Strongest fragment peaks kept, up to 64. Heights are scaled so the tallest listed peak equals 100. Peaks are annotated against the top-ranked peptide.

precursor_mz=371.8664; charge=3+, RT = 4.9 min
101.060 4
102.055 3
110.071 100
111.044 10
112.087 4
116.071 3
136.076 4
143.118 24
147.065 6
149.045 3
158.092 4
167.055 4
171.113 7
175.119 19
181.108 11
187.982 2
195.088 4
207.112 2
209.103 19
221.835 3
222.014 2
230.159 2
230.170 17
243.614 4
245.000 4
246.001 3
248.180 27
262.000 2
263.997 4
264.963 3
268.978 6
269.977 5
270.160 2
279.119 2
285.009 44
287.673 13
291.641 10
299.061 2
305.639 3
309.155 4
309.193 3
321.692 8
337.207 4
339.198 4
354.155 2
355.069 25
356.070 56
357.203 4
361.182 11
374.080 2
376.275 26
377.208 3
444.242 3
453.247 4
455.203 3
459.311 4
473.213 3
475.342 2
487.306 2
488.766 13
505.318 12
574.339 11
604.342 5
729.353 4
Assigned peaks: y(1) at 175.12, y(3) at 361.18, b(3)++ at 270.16, b(5)++ at 377.21, y(1)-NH3 at 158.09, y(7)-H2O at 729.35, imm E at 102.06, imm H at 110.07, imm R-NH3 at 112.09, intact tag at 230.17
Best match: [+229.1629]-HATVDGER (confidence 80%)
Measured neutral mass: 1112.577 Da

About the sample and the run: Sample origin: Oceanidesulfovibrio marinus. Conditions of this sample: run type: fraction series; strain: CS1; material: cells. Cleavage enzyme: trypsin. MS/MS on Q Exactive Plus, fragmentation by HCD.